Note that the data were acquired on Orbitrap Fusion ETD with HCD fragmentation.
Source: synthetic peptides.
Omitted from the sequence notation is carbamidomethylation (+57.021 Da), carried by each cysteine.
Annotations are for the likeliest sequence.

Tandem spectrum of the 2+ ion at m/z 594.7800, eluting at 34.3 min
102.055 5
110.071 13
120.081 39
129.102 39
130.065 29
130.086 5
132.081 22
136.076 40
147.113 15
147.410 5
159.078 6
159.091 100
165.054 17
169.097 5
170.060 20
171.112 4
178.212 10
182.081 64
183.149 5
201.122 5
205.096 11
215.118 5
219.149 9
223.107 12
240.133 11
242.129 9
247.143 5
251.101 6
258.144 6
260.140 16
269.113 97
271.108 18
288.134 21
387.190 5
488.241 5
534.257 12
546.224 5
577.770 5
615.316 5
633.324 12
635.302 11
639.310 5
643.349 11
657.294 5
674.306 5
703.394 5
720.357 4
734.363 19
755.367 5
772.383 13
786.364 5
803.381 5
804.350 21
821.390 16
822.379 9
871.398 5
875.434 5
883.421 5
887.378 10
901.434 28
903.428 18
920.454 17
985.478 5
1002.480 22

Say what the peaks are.
182.08 is y1 +Y | 269.11 is y2 +S | 643.35 is y5 +KFV | 772.38 is y6 +E | 901.43 is y7 +E | 1002.48 is y8 +T | 288.13 is b2 +WT | 546.22 is b4 +EE | 674.31 is b5 +K | 821.39 is b6 +F | 920.45 is b7 +V | 251.10 is y2-H2O | 755.37 is y6-NH3 | 883.42 is y7-H2O | 657.29 is b5-NH3 | 803.38 is b6-H2O | 804.35 is b6-NH3 | 903.43 is b7-NH3 | 260.14 is a2 | 219.15 is int. FV-CO | 240.13 is int. EK-H2O | 247.14 is int. FV | 258.14 is int. EK | 387.19 is int. EEK | 488.24 is int. TEEK | 534.26 is int. EEKF | 102.06 is immonium E | 120.08 is immonium F | 136.08 is immonium Y | 159.09 is immonium W

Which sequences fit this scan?
WTEEKFVSY (confidence 99%)

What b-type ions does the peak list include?
b2, b4, b5, b6 and b7.